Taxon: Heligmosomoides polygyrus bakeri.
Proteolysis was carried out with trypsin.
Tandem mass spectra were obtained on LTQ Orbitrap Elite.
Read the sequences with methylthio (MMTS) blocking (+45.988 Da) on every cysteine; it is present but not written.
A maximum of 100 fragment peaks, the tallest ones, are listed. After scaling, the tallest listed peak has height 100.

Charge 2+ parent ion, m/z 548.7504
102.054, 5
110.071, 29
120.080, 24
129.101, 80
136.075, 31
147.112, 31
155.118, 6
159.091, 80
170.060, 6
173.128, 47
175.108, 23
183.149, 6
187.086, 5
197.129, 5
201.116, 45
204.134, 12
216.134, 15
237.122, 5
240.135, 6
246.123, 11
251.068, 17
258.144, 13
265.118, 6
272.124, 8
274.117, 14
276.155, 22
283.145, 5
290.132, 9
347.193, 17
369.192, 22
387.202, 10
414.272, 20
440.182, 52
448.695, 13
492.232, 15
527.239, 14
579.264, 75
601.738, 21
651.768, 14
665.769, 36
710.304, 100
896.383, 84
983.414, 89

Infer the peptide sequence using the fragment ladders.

Precursor (2+) at m/z 548.7504: neutral mass 1095.486 Da.

Reading the y ions from the C-terminus, with water plus a proton (19.018) as the start:
y1 147.112: +128.094 = K
y2 276.155: +129.043 = possibly E
y4 492.232: +216.077 = maybe D + T, or E + S; order not shown
y5 579.264: +87.032 = S
y6 710.304: +131.040 = M
y7 896.383: +186.079 = W
y8 983.414: +87.031 = S
Whole peptide (MH+) minus the last y ion: 113.08 = L/I

These steps get as far as LSWMS<216.077><129.043>K, leaving the gaps open. L stands for leucine or isoleucine, which have the same mass.

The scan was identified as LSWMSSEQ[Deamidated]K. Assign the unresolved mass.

- SE: calculated 216.075, observed 216.077
- Q[Deamidated]: calculated 129.043, observed 129.043
The peptide's calculated mass is 1095.491 Da.

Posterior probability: 99%
Ions assigned: 102.054 Imm-E; 129.101 y1-H2O; 147.112 y1; 159.091 Imm-W; 173.128 a2; 246.123 internal-SW-CO; 258.144 y2-H2O; 274.117 internal-SW; 276.155 y2; 290.132 y5 2+; 369.192 b3-H2O; 387.202 b3; 440.182 y7-NH3 2+; 448.695 y7 2+; 492.232 y4; 579.264 y5; 710.304 y6; 896.383 y7; 983.414 y8